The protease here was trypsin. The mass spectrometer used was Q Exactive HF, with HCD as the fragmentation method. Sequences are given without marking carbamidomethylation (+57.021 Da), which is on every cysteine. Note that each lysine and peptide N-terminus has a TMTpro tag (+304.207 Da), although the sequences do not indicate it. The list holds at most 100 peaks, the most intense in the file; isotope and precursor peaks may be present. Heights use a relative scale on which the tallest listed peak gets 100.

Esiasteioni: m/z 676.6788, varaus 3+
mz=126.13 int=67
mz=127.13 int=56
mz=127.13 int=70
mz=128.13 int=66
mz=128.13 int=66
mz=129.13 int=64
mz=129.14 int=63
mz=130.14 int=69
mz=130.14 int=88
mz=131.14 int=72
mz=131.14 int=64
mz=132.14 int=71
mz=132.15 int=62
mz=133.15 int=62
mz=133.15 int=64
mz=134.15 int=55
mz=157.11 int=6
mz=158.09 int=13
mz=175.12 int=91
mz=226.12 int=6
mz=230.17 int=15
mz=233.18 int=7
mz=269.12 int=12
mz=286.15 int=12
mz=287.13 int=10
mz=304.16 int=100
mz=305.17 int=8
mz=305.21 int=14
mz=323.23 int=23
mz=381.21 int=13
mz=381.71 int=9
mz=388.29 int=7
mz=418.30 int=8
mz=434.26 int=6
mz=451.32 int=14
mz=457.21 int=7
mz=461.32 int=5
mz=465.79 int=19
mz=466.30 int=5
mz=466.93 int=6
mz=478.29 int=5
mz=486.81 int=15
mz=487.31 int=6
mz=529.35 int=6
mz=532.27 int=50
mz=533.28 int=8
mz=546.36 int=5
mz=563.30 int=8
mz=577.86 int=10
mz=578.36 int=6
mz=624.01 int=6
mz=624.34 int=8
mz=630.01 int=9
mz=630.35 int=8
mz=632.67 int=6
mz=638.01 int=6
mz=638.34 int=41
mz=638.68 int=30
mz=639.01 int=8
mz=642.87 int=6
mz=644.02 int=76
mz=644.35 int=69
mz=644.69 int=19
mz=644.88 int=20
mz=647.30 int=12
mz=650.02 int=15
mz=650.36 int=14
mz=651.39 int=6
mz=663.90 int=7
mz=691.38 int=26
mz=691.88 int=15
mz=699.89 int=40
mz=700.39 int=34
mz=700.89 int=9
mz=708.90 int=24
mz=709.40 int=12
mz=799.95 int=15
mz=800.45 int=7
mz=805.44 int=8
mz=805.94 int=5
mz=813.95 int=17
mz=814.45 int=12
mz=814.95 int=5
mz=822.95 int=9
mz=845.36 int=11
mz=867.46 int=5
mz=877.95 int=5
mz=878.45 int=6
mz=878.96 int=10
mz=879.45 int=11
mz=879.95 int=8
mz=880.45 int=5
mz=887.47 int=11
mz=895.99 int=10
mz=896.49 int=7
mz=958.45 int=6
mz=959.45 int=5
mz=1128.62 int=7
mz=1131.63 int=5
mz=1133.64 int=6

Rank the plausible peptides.
RLQNRIS[Phospho]EDVEER
Confidence: very strong

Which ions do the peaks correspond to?
reporter ion 126.13; reporter ion 127.13; reporter ion 127.13; reporter ion 128.13; reporter ion 128.13; reporter ion 129.13; reporter ion 129.14; reporter ion 130.14; reporter ion 130.14; reporter ion 131.14; reporter ion 131.14; reporter ion 132.14; reporter ion 132.15; reporter ion 133.15; reporter ion 133.15; reporter ion 134.15; y(1)-H2O 157.11; y(1)-NH3 158.09; y(1) 175.12; y(2)-H2O 286.15; y(2)-NH3 287.13; y(2) 304.16; y(2) M+1 305.17; whole tag 305.21; b(1) 461.32; b(5)-NH3++ 478.29; b(5)++ 486.81; b(5)++ M+1 487.31; y(4) 532.27; y(4) M+1 533.28; b(7)-H3PO4++ 577.86; b(7)-H3PO4++ M+1 578.36; precursor-H3PO4+++ 644.02; precursor-H3PO4+++ M+1 644.35; precursor-H3PO4+++ M+2 644.69; y(5) 647.30; b(9)-H3PO4++ 699.89; b(9)-H3PO4++ M+1 700.39; b(9)-H3PO4++ M+2 700.89; b(11)-H3PO4++ 813.95; b(11)-H3PO4++ M+1 814.45; b(11)-H3PO4++ M+2 814.95; y(7)-H3PO4 845.36; y(8)-H3PO4 958.45; y(8)-H3PO4 M+1 959.45

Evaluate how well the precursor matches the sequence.
We calculate m/z 676.6780, so the error is +1.2 ppm.

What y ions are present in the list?
y1, y2, y4 and y5.

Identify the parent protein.
Microfibrillar-associated protein 1A (Mfap1a, C0HKD8), residues 88 to 100.

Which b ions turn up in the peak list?
b1 and b5.